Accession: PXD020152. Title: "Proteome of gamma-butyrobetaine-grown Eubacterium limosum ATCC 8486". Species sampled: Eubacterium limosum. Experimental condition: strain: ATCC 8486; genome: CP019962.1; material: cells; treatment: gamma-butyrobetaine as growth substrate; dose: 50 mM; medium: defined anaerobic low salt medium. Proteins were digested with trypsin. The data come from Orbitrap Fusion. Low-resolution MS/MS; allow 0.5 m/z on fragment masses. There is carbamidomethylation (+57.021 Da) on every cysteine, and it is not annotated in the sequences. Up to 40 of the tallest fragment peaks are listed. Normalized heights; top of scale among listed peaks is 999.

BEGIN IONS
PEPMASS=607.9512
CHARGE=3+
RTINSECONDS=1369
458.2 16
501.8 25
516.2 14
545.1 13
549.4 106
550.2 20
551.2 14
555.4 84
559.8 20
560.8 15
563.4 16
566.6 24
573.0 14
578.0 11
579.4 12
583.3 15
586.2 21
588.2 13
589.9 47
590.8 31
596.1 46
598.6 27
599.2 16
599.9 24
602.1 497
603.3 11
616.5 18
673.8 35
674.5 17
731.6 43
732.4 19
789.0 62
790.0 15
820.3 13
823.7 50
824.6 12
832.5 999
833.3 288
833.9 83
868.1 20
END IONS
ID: SASDDDLGIEQSEEAKK [90%]
Cleavages seen: 4 of 16
Protein match: Chaperone protein HtpG (htpG, A0AAC9W1V7)
Neutral mass: 1820.832 Da
Residues whose order the peaks leave open: S1-A2, D6-K17
Peak annotations:
* 673.8 = y12^2+
* 731.6 = y13^2+
* 789.0 = y14^2+
* 832.5 = y15^2+
* 555.4 = y15^3+
* 549.4 = y15-H2O^3+
* 602.1 = prec-H2O^3+